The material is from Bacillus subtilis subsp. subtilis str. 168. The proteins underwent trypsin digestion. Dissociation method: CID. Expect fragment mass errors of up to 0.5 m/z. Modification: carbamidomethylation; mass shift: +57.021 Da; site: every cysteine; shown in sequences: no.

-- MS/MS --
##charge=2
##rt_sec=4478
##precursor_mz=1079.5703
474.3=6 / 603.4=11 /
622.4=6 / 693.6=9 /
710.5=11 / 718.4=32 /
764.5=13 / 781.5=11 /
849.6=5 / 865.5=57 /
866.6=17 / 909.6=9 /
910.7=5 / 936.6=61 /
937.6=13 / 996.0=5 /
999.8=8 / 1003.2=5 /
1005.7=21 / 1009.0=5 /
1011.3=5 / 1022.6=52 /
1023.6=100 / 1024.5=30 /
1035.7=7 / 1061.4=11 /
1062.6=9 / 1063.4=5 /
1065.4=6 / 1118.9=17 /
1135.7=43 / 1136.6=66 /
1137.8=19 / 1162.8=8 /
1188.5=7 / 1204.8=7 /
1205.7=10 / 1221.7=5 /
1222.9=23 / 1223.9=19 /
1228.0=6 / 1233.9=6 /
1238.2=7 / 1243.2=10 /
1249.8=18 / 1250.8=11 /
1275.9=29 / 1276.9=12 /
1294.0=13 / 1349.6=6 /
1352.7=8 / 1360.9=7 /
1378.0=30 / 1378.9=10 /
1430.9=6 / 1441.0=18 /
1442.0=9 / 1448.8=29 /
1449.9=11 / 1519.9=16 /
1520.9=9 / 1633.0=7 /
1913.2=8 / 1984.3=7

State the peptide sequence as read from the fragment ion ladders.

The uncharged mass of the precursor at m/z 1079.5703 (2+) is 2157.126 Da.

y ions: C-terminus first, starting mass water plus a proton (19.018):
y? 474.3: +455.3 = a stretch that the mass alone does not identify
y? 603.4: +129.1 = E
y? 718.4: +115.0 = D
y? 865.5: +147.1 = F
y? 936.6: +71.1 = A
y? 1023.6: +87.0 = S
y? 1136.6: +113.0 = L/I
y? 1249.8: +113.2 = L/I
y? 1378.0: +128.2 = K/Q
y? 1448.8: +70.8 = A
y? 1519.9: +71.1 = A
y? 1633.0: +113.1 = L/I
MH+ exceeds the last y ion by 525.1, corresponding to a stretch that the mass alone does not identify

The b-ion series, read from the N-terminus, with a start of 1.007 (one proton):
b? 710.5: +709.5 = a stretch that the mass alone does not identify
b? 781.5: +71.0 = A
b? 909.6: +128.1 = K/Q
b? 1022.6: +113.0 = L/I
b? 1135.7: +113.1 = L/I
b? 1222.9: +87.2 = S
b? 1294.0: +71.1 = A
b? 1441.0: +147.0 = F
b? 1913.2: +472.2 = a stretch that the mass alone does not identify
b? 1984.3: +71.1 = A
Last b ion to whole peptide (MH+, less water): 155.8 = R

Between the cleavages of b 1913.2 and y 474.3, by the precursor mass: 228.4 = perhaps D + L/I, or E + V, or M + P, or N + N (order unknown)

Result: [525.1 Da]LAA(K/Q)LLSAFDE[228.4 Da]AR, incomplete where a mass is shown. Read L as L or I.

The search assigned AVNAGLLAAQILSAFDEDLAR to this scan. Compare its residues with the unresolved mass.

AVNAGL weighs 525.291, for the gap of 525.1.
DL weighs 228.111, for the gap of 228.4.
Its calculated mass is 2157.143 Da, and the precursor gives 2157.126.

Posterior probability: 0.99
What each peak is:
m/z 474.3: y4
m/z 603.4: y5
m/z 718.4: y6
m/z 865.5: y7
m/z 936.6: y8
m/z 1023.6: y9
m/z 1136.6: y10
m/z 1249.8: y11
m/z 1378.0: y12
m/z 1448.8: y13
m/z 1519.9: y14
m/z 1633.0: y15
m/z 710.5: b8
m/z 781.5: b9
m/z 909.6: b10
m/z 1022.6: b11
m/z 1135.7: b12
m/z 1222.9: b13
m/z 1294.0: b14
m/z 1441.0: b15
m/z 1913.2: b19
m/z 1984.3: b20
m/z 1360.9: y12-17
m/z 1430.9: y13-18
m/z 622.4: b7-17
m/z 693.6: b8-17
m/z 764.5: b9-17
m/z 1005.7: b11-17
m/z 1204.8: b13-18
m/z 1205.7: b13-17
m/z 1275.9: b14-18
m/z 866.6: y7 M+1
m/z 910.7: b10 M+1
m/z 937.6: y8 M+1
m/z 1024.5: y9 M+1
m/z 1137.8: y10 M+1
m/z 1223.9: b13 M+1
m/z 1250.8: y11 M+1
m/z 1276.9: b14-18 M+1
m/z 1378.9: y12 M+1
m/z 1442.0: b15 M+1
m/z 1449.9: y13 M+1
m/z 1520.9: y14 M+1